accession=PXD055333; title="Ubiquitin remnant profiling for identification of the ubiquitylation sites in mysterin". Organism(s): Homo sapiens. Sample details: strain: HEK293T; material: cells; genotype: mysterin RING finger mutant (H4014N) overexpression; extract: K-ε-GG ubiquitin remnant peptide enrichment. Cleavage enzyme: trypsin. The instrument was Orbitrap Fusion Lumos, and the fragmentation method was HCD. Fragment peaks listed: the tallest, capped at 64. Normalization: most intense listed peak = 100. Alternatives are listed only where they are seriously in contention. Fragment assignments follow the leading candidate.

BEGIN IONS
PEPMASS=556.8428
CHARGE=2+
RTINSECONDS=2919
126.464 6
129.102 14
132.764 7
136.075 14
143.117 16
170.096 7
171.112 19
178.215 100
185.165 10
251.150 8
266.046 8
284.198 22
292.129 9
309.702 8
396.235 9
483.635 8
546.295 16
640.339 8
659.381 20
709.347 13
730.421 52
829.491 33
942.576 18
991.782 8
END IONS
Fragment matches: 546.30 -> y3 +K(+114.04)ER, 659.38 -> y4 +L, 730.42 -> y5 +A, 829.49 -> y6 +V, 942.58 -> y7 +L, 171.11 -> b2 +AV, 284.20 -> b3 +L, 143.12 -> a2
Putative IDs: {"AVLVALK(+114.04)ER": "99%"}
Monoisotopic mass: 1111.6713 Da
Error: -0.3 ppm
Cleavages seen: 5 of 8
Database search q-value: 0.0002
Protein: Valine--tRNA ligase (VARS1, P26640)
Organism: Homo sapiens
Neutral mass: 1111.671 Da